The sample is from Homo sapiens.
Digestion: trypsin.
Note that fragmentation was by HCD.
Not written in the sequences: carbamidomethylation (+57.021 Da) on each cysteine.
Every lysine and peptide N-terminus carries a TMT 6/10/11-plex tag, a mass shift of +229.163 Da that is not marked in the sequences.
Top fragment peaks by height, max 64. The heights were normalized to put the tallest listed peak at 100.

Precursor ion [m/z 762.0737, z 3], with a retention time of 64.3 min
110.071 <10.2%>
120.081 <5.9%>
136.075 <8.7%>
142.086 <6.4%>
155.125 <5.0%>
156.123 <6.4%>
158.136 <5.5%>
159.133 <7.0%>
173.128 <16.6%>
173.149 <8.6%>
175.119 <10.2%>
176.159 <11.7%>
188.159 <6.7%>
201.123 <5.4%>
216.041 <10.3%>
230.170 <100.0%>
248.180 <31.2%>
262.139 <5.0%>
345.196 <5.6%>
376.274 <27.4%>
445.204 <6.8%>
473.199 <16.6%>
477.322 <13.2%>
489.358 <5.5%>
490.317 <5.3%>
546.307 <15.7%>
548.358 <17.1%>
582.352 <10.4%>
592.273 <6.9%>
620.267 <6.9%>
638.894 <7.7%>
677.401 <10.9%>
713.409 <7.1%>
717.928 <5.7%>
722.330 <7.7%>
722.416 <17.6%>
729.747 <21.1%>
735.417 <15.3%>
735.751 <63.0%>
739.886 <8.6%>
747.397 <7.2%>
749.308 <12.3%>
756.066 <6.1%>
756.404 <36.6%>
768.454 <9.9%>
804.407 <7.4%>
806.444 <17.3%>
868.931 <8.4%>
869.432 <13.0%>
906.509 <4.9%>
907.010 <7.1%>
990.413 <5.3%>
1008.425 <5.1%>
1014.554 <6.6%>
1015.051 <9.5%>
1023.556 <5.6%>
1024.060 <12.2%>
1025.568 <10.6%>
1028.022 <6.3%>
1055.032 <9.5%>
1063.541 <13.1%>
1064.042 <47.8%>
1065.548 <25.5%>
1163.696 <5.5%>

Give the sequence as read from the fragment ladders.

Charge 3+ and m/z 762.0737 put the neutral mass of the precursor at 2283.199 Da.

Start at 19.018 (water plus a proton) and follow the y series from the C-terminus:
y1 376.274: +357.256 = K(+229.16)
y2 477.322: +101.048 = T
y3 548.358: +71.036 = A
y4 677.401: +129.043 = E
y5 806.444: +129.043 = E
y6 1163.696: +357.252 = K(+229.16)
Whole peptide (MH+) minus the last y ion: 1120.51 = unidentified residues

The b ions, taken from the N-terminus, build up from a proton (1.007):
b1 473.199: +472.192 = Y(+79.97) with the terminal +229.16
b2 620.267: +147.068 = F
b3 749.308: +129.041 = E
b(n) 1008.425: +259.117 = possibly C(+57.02) + V, or M + Q (order not shown)

From b 1008.425, y 1163.696 and the neutral mass: 113.09 = L/I

So far the sequence reads Y[+79.9663]FE<259.117>LKEEATK, with masses in place of the unread parts. Read L as L or I.

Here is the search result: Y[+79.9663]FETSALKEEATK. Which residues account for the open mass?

The gap of 259.117 is TSA, calculated 259.117.
Peptide mass: 2283.201 Da (calculated).

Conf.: 0.99
Marked peaks: 376.274: y1; 477.322: y2; 548.358: y3; 677.401: y4; 806.444: y5; 1163.696: y6; 582.352: y6^2; 638.894: y7^2; 717.928: y9^2; 768.454: y10^2; 906.509: y12^2; 473.199: b1; 620.267: b2; 749.308: b3; 1008.425: b6; 739.886: b8^2; 804.407: b9^2; 868.931: b10^2; 990.413: b6-H2O; 445.204: a1; 592.273: a2; 756.066: p-H2O^3; 756.404: p-NH3^3; 120.081: imm(F); 136.075: imm(Y); 216.041: imm(Y(ph)); 230.170: cleaved tag; 869.432: b10^2 13C; 907.010: y12^2 13C